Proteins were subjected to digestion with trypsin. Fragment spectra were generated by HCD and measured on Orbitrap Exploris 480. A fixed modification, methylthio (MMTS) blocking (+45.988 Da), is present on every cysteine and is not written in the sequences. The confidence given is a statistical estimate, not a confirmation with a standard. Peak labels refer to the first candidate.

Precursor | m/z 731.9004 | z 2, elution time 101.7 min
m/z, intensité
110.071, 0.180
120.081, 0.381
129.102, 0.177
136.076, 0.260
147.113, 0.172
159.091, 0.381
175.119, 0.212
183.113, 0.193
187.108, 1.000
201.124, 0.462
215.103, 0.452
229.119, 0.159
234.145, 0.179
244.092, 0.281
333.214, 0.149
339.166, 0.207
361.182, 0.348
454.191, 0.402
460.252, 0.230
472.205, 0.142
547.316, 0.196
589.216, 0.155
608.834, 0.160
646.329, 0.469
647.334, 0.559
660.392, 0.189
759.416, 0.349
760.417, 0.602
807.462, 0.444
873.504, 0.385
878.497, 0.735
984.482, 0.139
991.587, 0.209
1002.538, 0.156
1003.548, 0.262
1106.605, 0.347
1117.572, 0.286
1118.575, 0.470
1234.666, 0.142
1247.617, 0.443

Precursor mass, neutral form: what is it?
Multiplying (m/z − 1.00728) by 2 gives a neutral mass of 1461.786 Da.

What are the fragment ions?
imm F 120.081
y1-H2O 129.102
y1 147.113
a2 201.124
b2 229.119
y2 234.145
y3 333.214
b3-H2O 339.166
b4-H2O 454.191
b4 472.205
y5 547.316
y11-H2O++ 608.834
y6 660.392
y7 807.462
y8 878.497
y9 991.587
y10 1106.605
y11 1234.666

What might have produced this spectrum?
  EVQDLAFLDVVSK (highly likely, 90%)

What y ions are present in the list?
y1, y2, y3, y5, y6, y7, y8, y9, y10 and y11.

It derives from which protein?
Rap1 GTPase-GDP dissociation stimulator 1 (Rap1gds1, A0A0G2K1D2), residues 571 to 583.

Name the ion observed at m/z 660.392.
m/z: 660.392 | Ion: y6 | Description: the last 6 residues (LDVVSK), charge 1+